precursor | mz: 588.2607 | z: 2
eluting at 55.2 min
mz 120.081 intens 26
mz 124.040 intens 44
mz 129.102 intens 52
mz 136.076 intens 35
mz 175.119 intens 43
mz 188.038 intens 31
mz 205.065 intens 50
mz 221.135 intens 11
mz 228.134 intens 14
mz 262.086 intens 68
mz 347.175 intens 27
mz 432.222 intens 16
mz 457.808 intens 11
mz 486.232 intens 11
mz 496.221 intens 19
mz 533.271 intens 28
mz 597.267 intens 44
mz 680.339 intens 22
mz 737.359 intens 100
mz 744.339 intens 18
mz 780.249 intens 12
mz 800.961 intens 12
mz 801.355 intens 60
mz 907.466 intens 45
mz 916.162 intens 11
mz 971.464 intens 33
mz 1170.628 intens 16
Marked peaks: y1 +R at 175.119 | y4 +SSM[Oxidation] at 496.221 | y5 +T at 597.267 | y6 +F at 744.339 | y7 +G at 801.355 | y9 +GL at 971.464 | y9 2+ at 486.232 | b2 +GM[Oxidation] at 205.065 | b3 +G at 262.086 | y4-CH4SO at 432.222 | y5-CH4SO at 533.271 | y6-CH4SO at 680.339 | y7-CH4SO at 737.359 | y9-CH4SO at 907.466 | int(GLG) at 228.134 | imm F at 120.081
Call: GM[Oxidation]GLGFTSSM[Oxidation]R
How sure: 0.99
Modifications: oxidation on M2 and oxidation on M10; Molecular formula: C47H78N14O17S2; Calculated mass: 1174.5111 Da; Matched intensity: 69%; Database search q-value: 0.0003; Protein's organism: Homo sapiens; Precursor neutral mass: 1174.507 Da; Stretches of unproven order: G1-M2, S8-M10

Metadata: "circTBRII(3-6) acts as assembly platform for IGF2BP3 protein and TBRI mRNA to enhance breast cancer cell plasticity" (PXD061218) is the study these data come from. The sample was sourced from Homo sapiens. Sample conditions: strain: MDA-MB-231; material: cell lysate; extract: RNA pull-down with biotinylated antisense probe, on-bead tryptic digest. Proteolysis was carried out with trypsin. Instrument = Orbitrap Exploris 480; fragmentation = HCD.